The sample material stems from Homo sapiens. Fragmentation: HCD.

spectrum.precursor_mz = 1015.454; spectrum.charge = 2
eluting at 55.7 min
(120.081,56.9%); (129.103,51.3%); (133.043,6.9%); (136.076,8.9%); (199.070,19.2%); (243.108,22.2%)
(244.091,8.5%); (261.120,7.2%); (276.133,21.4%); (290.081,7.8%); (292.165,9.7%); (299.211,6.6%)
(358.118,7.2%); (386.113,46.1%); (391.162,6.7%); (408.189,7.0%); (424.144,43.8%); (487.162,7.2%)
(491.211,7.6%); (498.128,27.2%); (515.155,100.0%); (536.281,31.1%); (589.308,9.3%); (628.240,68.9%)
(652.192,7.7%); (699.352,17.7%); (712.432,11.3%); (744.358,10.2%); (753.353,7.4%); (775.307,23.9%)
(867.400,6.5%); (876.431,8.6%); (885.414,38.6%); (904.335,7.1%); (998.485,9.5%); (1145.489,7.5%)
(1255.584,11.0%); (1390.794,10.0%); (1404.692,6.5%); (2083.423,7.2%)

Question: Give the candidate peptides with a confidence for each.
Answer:
1. (-17.03)-QNC(+57.02)ELFEQLGEYKFQN - 99%

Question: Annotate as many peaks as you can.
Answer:
imm F	120.081
imm C(cam)	133.043
imm Y	136.076
y2-18	243.108
y2-17	244.091
y2	261.120
int. FQ	276.133
int. C(+57.02)E	290.081
int. YK	292.165
a3	358.118
b3	386.113
y3-17	391.162
y3	408.189
a4	487.162
b4-17	498.128
b4	515.155
y4	536.281
b5	628.240
y5	699.352
b6	775.307
y7-18	867.400
y7	885.414
b7	904.335
y8	998.485
b9	1145.489
y10	1255.584

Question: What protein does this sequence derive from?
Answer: Albumin (ALB, P02768), residues 414 to 429.